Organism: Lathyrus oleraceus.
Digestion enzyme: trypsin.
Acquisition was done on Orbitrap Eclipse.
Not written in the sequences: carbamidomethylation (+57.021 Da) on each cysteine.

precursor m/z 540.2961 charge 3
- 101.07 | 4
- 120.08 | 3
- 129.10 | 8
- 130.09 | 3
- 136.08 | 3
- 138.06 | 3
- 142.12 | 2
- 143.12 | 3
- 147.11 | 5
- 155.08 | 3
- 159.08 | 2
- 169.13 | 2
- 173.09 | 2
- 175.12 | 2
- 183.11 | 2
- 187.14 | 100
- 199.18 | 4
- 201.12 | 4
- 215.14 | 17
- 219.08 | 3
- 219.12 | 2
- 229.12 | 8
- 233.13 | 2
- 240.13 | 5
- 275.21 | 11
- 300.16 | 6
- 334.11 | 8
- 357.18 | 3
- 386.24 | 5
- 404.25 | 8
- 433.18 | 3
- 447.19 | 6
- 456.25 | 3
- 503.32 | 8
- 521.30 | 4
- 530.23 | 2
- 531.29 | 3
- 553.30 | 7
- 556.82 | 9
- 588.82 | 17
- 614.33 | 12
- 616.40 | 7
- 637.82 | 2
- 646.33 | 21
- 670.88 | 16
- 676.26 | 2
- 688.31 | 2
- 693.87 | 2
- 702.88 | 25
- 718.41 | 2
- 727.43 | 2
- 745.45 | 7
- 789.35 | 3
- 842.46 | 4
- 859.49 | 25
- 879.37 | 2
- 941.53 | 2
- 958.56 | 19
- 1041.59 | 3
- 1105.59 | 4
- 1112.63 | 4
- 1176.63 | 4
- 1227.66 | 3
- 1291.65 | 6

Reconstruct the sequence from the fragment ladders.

The precursor ion at m/z 540.2961 carries charge 3+, so its neutral mass is 1617.866 Da.

Reading from the C-terminal end, the y series starts at water plus a proton (19.018):
y1 147.11: +128.09 = K
y2 275.21: +128.10 = K
y3 404.25: +129.04 = E
y4 503.32: +99.07 = V
y5 616.40: +113.08 = L/I
y6 745.45: +129.05 = E
y7 859.49: +114.04 = N
y8 958.56: +99.07 = V
y9 1105.59: +147.03 = M(+15.99)
y10 1176.63: +71.04 = A
y11 1291.65: +115.02 = D
The last y ion falls 327.22 short of MH+, which corresponds to residues not identified by this step

That gives <gap 327.22>DAM(+15.99)VNELVEKK; these steps do not settle the rest. Any L could be I.

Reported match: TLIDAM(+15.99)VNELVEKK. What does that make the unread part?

The gap of 327.22 is TLI, calculated 327.216.
Total: 1617.865 Da calculated, 1617.866 Da from the precursor.

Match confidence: confident
Peak annotations:
mz,ion
147.11,y_1
275.21,y_2
404.25,y_3
503.32,y_4
616.40,y_5
745.45,y_6
859.49,y_7
958.56,y_8
1105.59,y_9
553.30,y_9²⁺
1176.63,y_10
588.82,y_10²⁺
1291.65,y_11
646.33,y_11²⁺
702.88,y_12²⁺
215.14,b_2
129.10,y_1-H2O
130.09,y_1-NH3
386.24,y_3-H2O
727.43,y_6-H2O
842.46,y_7-NH3
941.53,y_8-NH3
1041.59,y_9-CH4SO
521.30,y_9-CH4SO²⁺
1112.63,y_10-CH4SO
556.82,y_10-CH4SO²⁺
1227.66,y_11-CH4SO
614.33,y_11-CH4SO²⁺
637.82,y_11-NH3²⁺
670.88,y_12-CH4SO²⁺
693.87,y_12-H2O²⁺
187.14,a_2
201.12,ID-CO internal
219.08,AM(+15.99) internal
229.12,ID internal
300.16,IDA internal
334.11,DAM(+15.99) internal
357.18,NEL internal
433.18,DAM(+15.99)V internal
447.19,IDAM(+15.99) internal
456.25,VNEL internal